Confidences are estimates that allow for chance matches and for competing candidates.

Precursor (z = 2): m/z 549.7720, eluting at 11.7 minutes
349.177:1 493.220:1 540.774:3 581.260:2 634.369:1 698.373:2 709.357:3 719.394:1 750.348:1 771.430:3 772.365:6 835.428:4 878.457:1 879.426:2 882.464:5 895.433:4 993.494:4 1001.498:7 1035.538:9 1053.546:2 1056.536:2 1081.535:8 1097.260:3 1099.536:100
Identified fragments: 349.18 = y3; 719.39 = y6; 882.46 = y7; 750.35 = b6; 878.46 = b7; 993.49 = b8; 540.77 = precursor-H2O++
Ranking:
1. SEYEKIKDS 90%
Elemental formula: C47H75N11O19; Calculated monoisotopic mass: 1097.5241 Da; Bond coverage: 5 of 8; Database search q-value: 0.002; Precursor neutral mass: 1097.529 Da; Order not fixed by the main ion series: S1-E2, E4-I6

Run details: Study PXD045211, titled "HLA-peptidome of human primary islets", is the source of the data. The sample derives from Homo sapiens. Recorded for this sample: material: pancreatic islets; clinical group: non-diabetic donor; treatment: none (untreated); extract: HLA class I-bound peptides (W6/32 immunoprecipitation). The experiment did not involve protease digestion of the sample. Analysis was carried out on timsTOF SCP.